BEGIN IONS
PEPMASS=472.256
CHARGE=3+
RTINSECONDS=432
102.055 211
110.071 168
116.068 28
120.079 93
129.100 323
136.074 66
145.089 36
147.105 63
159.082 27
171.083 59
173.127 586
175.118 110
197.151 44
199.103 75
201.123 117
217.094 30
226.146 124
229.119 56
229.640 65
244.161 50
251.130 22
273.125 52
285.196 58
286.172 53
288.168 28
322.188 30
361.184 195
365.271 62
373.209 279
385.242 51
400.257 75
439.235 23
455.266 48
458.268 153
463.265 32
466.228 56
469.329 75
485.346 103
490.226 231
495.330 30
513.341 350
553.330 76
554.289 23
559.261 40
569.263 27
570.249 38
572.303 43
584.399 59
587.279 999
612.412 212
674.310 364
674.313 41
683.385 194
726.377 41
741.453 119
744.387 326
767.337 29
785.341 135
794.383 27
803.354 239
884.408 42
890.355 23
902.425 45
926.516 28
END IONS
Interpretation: KVTAIVESPEGER
Posterior probability: 99%
Next best: none found
Formula: C60H103N17O22 | Calculated mass: 1413.7464 Da | Explained intensity: 50% | Order taken from the database: K1-A4, G11-E12
Annotated peaks:
* 102.055 = imm E
* 175.118 = y1
* 201.123 = internal VT
* 229.119 = internal VE
* 361.184 = y3
* 385.242 = internal VTAI
* 400.257 = b4
* 485.346 = a5
* 490.226 = y4
* 495.330 = b5-H2O
* 513.341 = b5
* 569.263 = y5-H2O
* 570.249 = y5-NH3
* 587.279 = y5
* 612.412 = b6
* 674.310 = y6
* 741.453 = b7
* 785.341 = y7-H2O
* 803.354 = y7
* 884.408 = y8-H2O
* 902.425 = y8

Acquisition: Enzyme used for proteolysis: trypsin.